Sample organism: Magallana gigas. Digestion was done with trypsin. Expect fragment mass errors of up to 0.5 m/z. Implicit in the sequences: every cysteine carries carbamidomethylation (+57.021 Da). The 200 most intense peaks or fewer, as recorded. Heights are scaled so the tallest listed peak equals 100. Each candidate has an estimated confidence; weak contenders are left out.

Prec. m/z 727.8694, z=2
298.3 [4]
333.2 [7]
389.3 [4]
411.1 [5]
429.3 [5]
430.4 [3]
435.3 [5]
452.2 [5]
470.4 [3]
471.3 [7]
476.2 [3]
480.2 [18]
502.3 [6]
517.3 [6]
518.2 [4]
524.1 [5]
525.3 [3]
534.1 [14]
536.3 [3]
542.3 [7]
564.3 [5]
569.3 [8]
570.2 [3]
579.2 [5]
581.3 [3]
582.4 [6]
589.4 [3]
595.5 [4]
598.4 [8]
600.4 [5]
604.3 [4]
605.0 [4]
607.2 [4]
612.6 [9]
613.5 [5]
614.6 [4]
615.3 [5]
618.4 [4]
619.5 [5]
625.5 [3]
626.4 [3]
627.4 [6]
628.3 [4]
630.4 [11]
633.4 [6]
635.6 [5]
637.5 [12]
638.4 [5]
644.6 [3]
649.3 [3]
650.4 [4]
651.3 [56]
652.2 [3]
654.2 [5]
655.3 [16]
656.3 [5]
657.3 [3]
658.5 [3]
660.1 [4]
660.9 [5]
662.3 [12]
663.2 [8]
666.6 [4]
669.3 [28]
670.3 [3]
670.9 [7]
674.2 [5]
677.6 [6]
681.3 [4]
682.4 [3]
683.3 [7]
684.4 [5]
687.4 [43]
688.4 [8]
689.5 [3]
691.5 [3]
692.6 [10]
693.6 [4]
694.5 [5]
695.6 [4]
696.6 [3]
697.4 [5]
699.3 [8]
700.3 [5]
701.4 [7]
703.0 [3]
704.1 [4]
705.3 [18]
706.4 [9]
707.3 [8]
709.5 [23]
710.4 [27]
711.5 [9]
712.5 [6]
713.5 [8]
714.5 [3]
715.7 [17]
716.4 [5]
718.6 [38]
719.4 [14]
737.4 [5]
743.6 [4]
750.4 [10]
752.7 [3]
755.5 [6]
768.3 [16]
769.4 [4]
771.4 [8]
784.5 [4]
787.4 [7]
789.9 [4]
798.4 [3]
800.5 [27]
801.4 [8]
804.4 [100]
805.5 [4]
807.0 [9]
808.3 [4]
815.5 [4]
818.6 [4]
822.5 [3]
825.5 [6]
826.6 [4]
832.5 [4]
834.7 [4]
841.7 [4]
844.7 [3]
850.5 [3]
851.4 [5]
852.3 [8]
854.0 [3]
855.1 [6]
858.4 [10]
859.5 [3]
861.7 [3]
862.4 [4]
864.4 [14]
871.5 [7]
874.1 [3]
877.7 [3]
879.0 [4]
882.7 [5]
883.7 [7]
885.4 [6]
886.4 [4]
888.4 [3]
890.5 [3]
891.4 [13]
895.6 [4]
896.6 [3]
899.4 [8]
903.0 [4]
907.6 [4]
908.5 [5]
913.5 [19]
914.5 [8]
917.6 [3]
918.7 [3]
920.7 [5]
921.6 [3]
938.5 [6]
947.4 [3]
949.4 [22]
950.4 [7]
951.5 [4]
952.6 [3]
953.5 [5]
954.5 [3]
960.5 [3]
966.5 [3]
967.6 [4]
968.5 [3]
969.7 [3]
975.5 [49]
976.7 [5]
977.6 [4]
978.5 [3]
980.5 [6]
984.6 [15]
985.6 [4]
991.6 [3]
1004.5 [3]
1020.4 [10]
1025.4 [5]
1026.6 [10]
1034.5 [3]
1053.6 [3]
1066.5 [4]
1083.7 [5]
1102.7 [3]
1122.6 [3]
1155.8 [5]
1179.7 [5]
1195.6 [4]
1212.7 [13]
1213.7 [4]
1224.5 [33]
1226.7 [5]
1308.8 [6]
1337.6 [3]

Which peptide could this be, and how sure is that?
FGQFPQVSEGFLV
Confidence: firm

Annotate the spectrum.
804.4 = b7 | 651.3 = y6 | 975.5 = y9 | 718.6 = p-H2O++ | 1224.5 = b11 | 480.2 = b4 | 705.3 = b6 | 891.4 = b8 | 1020.4 = b9 | 750.4 = y7 | 706.4 = b6 M+1 | 787.4 = b7-NH3 | 333.2 = b3 | 452.2 = a4 | 435.3 = y4 | 564.3 = y5 | 805.5 = b7 M+1 | 652.2 = y6 M+1 | 1337.6 = b12

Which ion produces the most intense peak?
m/z 804.4 is assigned as b7, that is, the first 7 residues (FGQFPQV), charge 1+.

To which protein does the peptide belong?
receptor protein-tyrosine kinase (CGI_10023292, K1QIZ1), residues 1068 to 1080 (shared; other genes: 2).

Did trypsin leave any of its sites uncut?
None.